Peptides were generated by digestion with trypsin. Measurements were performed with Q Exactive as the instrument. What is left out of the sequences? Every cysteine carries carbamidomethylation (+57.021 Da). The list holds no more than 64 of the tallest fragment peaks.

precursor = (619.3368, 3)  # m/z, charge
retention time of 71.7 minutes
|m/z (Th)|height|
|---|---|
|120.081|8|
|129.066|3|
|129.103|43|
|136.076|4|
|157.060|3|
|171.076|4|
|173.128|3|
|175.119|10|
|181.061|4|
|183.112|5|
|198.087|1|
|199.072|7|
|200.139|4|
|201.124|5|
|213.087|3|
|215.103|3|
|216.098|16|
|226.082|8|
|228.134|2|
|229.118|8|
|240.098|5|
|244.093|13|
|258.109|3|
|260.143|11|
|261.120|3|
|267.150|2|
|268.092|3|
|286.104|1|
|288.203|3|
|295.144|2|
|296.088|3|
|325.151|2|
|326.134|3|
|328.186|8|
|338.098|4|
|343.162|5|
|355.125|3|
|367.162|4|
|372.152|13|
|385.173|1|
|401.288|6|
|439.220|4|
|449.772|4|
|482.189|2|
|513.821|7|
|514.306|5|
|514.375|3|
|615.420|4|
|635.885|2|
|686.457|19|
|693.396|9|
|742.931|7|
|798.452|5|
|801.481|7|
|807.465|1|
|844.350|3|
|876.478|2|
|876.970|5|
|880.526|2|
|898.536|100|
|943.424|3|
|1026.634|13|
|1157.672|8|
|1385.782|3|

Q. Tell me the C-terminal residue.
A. Arginine (R)

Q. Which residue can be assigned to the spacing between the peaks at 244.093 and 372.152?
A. The match is glutamine (Q): gap 128.059, residue mass 128.059.

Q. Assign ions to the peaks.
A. 898.536 y8, 686.457 y6, 216.098 a2, 244.093 b2, 1026.634 y9, 372.152 b3, 260.143 MK internal, 175.119 y1, 693.396 y12++, 226.082 b2-H2O, 328.186 VDL internal, 1157.672 y10, 229.118 DL internal, 513.821 y9++, 801.481 y7, 742.931 y13++, 401.288 y3, 798.452 y14-NH3++, 343.162 QVD internal, 201.124 DL-CO internal, 240.098 EQ-H2O internal, 449.772 y8++, 615.420 y5, 200.139 QV-CO internal, 288.203 y2, 355.125 b3-NH3, 1385.782 y12, 514.375 y4, 258.109 EQ internal, 213.087 PD internal, 215.103 VD internal, 880.526 y8-H2O, 228.134 QV internal, 635.885 y11++, 385.173 PDAT internal

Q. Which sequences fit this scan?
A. NEQVDLMKPDATIIIR
Reliability: very strong

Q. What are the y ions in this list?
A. y1, y2, y3, y4, y5, y6, y7, y8, y9, y10, y11, y12 and y13.

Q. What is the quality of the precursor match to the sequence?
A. The calculated m/z is 619.3364, so the error is +0.7 ppm.

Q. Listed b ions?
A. b2 and b3.

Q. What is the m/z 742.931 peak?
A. The signal at m/z 742.931 corresponds to y13++, namely the last 13 residues (VDLMKPDATIIIR), charge 2+.